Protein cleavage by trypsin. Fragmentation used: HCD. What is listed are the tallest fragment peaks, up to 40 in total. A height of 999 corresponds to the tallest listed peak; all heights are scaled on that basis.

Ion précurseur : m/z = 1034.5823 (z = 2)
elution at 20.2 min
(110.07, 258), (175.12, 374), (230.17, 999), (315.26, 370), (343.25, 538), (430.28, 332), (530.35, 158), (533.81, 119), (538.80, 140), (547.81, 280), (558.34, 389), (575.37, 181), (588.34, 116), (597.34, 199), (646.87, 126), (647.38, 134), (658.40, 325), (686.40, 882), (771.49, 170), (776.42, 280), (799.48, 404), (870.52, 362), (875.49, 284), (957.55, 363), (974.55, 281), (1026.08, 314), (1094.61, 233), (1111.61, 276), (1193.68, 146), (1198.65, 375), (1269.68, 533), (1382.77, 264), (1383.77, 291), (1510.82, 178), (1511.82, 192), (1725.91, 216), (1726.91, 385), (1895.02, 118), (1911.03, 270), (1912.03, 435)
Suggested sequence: (+229.16)-LSQQIASHVVSTATQLR
Match probability: 0.99
Precursor error: -6.7 ppm | Bonds covered: 12 of 16 | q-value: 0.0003 | Neutral mass: 2067.150 Da | Order taken from the database: S11-T12, A13-L16
Fragment assignments:
(110.07, 258) "immonium H", (175.12, 374) "y(1)", (230.17, 999) "tag ion", (315.26, 370) "a(1)", (343.25, 538) "b(1)", (430.28, 332) "b(2)", (530.35, 158) "a(3)", (533.81, 119) "unassigned", (538.80, 140) "b(8)-H2O²⁺", (547.81, 280) "b(8)²⁺", (558.34, 389) "b(3)", (575.37, 181) "unassigned", (588.34, 116) "y(5)", (597.34, 199) "b(9)²⁺", (646.87, 126) "b(10)²⁺", (647.38, 134) "b(10)²⁺ iso1", (658.40, 325) "a(4)", (686.40, 882) "b(4)", (771.49, 170) "a(5)", (776.42, 280) "y(7)", (799.48, 404) "b(5)", (870.52, 362) "b(6)", (875.49, 284) "y(8)", (957.55, 363) "b(7)", (974.55, 281) "y(9)", (1026.08, 314) "precursor-NH3²⁺", (1094.61, 233) "b(8)", (1111.61, 276) "y(10)", (1193.68, 146) "b(9)", (1198.65, 375) "y(11)", (1269.68, 533) "y(12)", (1382.77, 264) "y(13)", (1383.77, 291) "y(13) iso1", (1510.82, 178) "y(14)", (1511.82, 192) "y(14) iso1", (1725.91, 216) "y(16)", (1726.91, 385) "y(16) iso1", (1895.02, 118) "unassigned", (1911.03, 270) "unassigned", (1912.03, 435) "unassigned"